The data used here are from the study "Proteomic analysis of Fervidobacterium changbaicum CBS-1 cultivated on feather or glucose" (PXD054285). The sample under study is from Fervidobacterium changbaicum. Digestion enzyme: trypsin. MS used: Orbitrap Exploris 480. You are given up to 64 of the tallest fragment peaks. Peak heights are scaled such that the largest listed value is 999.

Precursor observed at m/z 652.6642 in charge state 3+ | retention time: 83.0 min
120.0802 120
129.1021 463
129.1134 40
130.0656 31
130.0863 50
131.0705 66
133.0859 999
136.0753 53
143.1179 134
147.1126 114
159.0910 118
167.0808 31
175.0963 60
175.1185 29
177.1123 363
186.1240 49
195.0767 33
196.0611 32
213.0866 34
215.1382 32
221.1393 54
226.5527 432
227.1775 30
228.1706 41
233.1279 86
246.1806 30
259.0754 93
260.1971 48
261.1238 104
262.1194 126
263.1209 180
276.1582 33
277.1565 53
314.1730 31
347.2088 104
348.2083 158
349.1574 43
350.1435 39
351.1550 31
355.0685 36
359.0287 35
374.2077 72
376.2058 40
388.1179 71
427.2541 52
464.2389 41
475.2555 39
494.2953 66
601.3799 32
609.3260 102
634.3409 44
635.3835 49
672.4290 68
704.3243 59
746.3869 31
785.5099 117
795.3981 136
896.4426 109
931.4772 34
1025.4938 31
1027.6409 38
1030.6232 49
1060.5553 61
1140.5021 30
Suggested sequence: KVPYLTNDETWDSFLK
Est. probability: 99%
Modified residues: none
Molecular formula: C91H134N20O28
Precursor mass error: +1.6 ppm
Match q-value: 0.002
Species: Fervidobacterium changbaicum
Peptide ends: one end was not made by the enzyme
Order taken from the database: K1-V2, P3-L5, T6-N7, S13-F14
Annotated peaks: immonium F at 120.0802, y1-H2O at 129.1021, y1-NH3 at 130.0863, immonium Y at 136.0753, y1 at 147.1126, immonium W at 159.0910, b2 at 228.1706, y2 at 260.1971, y4 at 494.2953, b5 at 601.3799, y5 at 609.3260, y6 at 795.3981, y7 at 896.4426, b8 at 931.4772, y8 at 1025.4938, y9 at 1140.5021